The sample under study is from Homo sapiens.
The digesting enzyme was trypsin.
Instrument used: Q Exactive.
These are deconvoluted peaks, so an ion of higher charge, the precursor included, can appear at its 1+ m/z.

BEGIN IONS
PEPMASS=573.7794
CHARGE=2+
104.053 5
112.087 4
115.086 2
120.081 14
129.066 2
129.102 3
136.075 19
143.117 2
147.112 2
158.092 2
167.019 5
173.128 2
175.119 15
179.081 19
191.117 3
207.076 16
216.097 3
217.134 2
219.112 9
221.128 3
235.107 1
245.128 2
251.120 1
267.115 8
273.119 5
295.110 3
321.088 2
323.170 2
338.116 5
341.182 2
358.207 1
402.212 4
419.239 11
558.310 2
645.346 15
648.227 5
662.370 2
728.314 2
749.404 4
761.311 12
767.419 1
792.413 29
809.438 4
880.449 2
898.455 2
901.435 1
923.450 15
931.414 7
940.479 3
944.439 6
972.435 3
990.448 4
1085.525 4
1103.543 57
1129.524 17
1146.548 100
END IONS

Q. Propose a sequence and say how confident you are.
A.
- [+43.0058]-YMFSRPFR - 0.90

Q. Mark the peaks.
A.
ion	m/z
imm(M)	104.053
imm(R-17)	112.087
imm(F)	120.081
imm(Y)	136.075
y1-17	158.092
y1	175.119
a1	179.081
b1	207.076
b2	338.116
y3-17	402.212
y3	419.239
y4-17	558.310
y5-17	645.346
y5	662.370
b5	728.314
y6-17	792.413
y6	809.438
y7-17	923.450
y7	940.479
a7	944.439
b7	972.435
parent	1146.548

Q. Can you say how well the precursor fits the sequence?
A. The calculated m/z equals 573.7793; accordingly, the error equals +0.2 ppm.